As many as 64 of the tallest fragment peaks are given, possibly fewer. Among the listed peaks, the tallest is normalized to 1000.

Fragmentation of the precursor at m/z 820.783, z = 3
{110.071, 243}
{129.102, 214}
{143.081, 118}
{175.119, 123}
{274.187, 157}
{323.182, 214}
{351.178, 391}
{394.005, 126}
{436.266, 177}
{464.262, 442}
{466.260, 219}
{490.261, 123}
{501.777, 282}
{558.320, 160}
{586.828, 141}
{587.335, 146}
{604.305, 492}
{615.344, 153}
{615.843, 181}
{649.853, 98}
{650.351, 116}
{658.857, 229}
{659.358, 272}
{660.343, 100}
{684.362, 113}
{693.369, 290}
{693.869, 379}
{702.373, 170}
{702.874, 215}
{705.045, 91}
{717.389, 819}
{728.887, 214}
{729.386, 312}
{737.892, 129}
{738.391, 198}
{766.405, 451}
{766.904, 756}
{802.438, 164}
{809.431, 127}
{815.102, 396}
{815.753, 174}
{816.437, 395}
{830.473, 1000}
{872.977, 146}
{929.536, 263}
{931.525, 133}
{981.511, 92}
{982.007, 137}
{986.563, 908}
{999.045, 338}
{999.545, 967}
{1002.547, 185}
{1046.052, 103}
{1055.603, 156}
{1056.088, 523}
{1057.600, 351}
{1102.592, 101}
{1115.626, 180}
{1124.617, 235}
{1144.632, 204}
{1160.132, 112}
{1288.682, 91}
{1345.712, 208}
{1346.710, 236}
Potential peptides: {"AAAHLPRVDAIGGSSAGVIINSEVR": "near certain"}
Elemental formula: C105H178N34O34
Bond coverage: 18 of 24
Precursor neutral mass: 2459.327 Da
Fragment annotation: 110.07 Imm-H; 143.08 b2; 175.12 y1; 274.19 y2; 323.18 a4; 351.18 b4; 436.27 a5; 464.26 b5; 466.26 b9^2; 490.26 y4; 501.78 b10^2; 558.32 b11^2; 586.83 b12^2; 587.34 b12^2 isotope; 604.31 y5; 615.34 b13^2; 615.84 b13^2 isotope; 649.85 b14-H2O^2; 650.35 b14-H2O^2 isotope; 658.86 b14^2; 659.36 b14^2 isotope; 693.37 b15-H2O^2; 693.87 b15-H2O^2 isotope; 702.37 b15^2; 702.87 b15^2 isotope; 717.39 y6; 728.89 b16-H2O^2; 729.39 b16-H2O^2 isotope; 737.89 b16^2; 738.39 b16^2 isotope; 766.41 b17^2; 766.90 b17^2 isotope; 815.10 p-NH3^3; 830.47 y7; 929.54 y8; 986.56 y9; 999.05 y20^2; 1002.55 b10; 1057.60 y10; 1115.63 b11; 1144.63 y11; 1288.68 y13; 1345.71 y14; 1346.71 y14 isotope

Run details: Species sampled: Akkermansia muciniphila ATCC BAA-835. Recorded for this sample: strain: MucT (ATCC BAA-835); material: cells; medium: basal medium; treatment: vehicle control; time: 21 h. Enzyme: trypsin. Recorded with HCD fragmentation (instrument: Orbitrap Exploris 480).